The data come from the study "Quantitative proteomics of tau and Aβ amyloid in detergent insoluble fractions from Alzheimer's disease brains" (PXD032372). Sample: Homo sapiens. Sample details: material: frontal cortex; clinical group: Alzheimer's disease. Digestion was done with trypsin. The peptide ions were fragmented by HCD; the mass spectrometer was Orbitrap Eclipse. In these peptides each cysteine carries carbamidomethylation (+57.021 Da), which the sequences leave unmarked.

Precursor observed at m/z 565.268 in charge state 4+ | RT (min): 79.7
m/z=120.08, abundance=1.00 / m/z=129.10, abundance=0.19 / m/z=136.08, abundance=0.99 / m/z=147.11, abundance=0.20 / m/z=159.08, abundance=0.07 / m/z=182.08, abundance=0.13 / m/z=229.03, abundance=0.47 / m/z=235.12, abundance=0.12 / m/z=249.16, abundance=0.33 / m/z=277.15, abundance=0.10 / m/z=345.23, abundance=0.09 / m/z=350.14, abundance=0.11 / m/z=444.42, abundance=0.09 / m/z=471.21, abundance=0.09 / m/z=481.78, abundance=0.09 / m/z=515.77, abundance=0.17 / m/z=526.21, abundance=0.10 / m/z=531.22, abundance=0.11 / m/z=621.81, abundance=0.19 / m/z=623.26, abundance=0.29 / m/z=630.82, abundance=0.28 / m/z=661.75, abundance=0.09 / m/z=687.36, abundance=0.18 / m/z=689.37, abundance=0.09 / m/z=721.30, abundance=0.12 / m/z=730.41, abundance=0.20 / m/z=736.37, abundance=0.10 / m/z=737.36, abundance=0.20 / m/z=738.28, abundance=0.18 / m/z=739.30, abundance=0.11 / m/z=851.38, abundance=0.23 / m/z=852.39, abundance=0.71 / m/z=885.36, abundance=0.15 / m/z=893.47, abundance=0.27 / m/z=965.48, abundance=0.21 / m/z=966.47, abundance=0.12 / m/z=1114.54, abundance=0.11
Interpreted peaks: 147.11 is y1 +K | 730.41 is y6 | 893.47 is y7 +Y | 515.77 is y8(2+) +H | 630.82 is y10(2+) +ET | 687.36 is y11(2+) +I | 350.14 is b3 +DPH | 623.26 is b5 +LC | 738.28 is b6 +D | 885.36 is b7 +F | 129.10 is y1-18 | 1114.54 is y9-17 | 621.81 is y10-18(2+) | 235.12 is int PH | 249.16 is int YL-28 | 277.15 is int YL | 526.21 is int HLCD | 531.22 is int ETHY | 120.08 is imm(F) | 136.08 is imm(Y)
Proposed peptide: DPHLCDFIETHYLNEQVK (prob. 99%)
Modified residues: only the fixed ones | Formula: C100H148N26O32S | Calculated mass: 2257.0474 Da | Bonds covered: 9 of 17 | Protein match: Ferritin heavy chain (FTH1, P02794) | Taxon: Homo sapiens | Precursor neutral mass: 2257.043 Da | Peptide ends: one end was not made by the enzyme | Order not shown by the fragments: D1-H3, L4-C5, E9-T10, L13-V17